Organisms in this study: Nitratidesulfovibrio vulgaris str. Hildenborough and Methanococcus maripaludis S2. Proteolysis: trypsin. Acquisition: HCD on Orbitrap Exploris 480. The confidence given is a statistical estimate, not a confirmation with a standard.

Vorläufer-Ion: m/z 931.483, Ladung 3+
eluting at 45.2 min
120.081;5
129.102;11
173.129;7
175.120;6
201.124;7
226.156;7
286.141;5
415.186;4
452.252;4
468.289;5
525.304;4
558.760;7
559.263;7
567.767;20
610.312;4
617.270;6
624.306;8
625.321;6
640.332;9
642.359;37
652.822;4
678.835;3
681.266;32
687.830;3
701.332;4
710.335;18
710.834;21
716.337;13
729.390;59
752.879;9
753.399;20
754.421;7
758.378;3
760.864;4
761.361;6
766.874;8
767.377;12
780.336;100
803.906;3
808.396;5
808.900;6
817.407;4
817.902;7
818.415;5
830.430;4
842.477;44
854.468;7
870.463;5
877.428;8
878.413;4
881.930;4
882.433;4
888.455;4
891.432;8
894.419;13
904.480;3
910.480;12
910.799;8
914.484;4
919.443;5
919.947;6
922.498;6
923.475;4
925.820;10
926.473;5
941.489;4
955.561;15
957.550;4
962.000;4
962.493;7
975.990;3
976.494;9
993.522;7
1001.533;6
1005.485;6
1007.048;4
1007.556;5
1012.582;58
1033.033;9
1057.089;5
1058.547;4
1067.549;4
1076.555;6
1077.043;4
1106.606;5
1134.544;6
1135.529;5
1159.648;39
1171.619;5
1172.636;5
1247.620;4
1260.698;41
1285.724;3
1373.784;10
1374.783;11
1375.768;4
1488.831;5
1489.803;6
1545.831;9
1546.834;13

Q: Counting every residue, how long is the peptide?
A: 24 residues in total.

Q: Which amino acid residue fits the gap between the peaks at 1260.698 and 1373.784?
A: gap=113.086; residue=leucine or isoleucine (L/I); residue mass=113.084

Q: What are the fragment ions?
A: F immonium at 120.081 | int LS-CO at 173.129 | y1 at 175.120 | int LS at 201.124 | int PK at 226.156 | int IGD at 286.141 | int EIGD at 415.186 | int PKEIG at 525.304 | b9-H2O++ at 558.760 | b9-H2O++ isotope at 559.263 | b9++ at 567.767 | b5-CH4SO at 617.270 | b10++ at 624.306 | int PKEIGD at 640.332 | y5 at 642.359 | b11++ at 652.822 | b5 at 681.266 | b12-H2O++ at 701.332 | b12++ at 710.335 | b12++ isotope at 710.834 | b6-CH4SO at 716.337 | y6 at 729.390 | b13++ at 766.874 | b13++ isotope at 767.377 | b6 at 780.336 | b14-H2O++ at 808.396 | b14-H2O++ isotope at 808.900 | b14++ at 817.407 | b14++ isotope at 817.902 | y7 at 842.477 | b15-H2O++ at 881.930 | b15-NH3++ at 882.433 | b16++ at 919.443 | b16++ isotope at 919.947 | precursor-NH3+++ at 925.820 | b8-CH4SO at 941.489 | y8 at 955.561 | b17++ at 975.990 | b8 at 1005.485 | y18++ at 1007.048 | y18++ isotope at 1007.556 | y9 at 1012.582 | y10 at 1159.648 | b10 at 1247.620 | y11 at 1260.698 | y12 at 1373.784 | y12 isotope at 1374.783 | y14 at 1545.831 | y14 isotope at 1546.834

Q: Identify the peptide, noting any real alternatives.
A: M[Oxidation]DRFDVPKEIGDITFGLLSPEQIR, probability 99%

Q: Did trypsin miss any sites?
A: Count: 2. Location: after R3 and K8.

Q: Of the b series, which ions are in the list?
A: b5, b6, b8, b9, b10, b11, b12, b13, b14, b16 and b17.

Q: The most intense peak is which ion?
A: m/z: 780.336 | Ion: b6 | Description: the first 6 residues (MDRFDV), charge 1+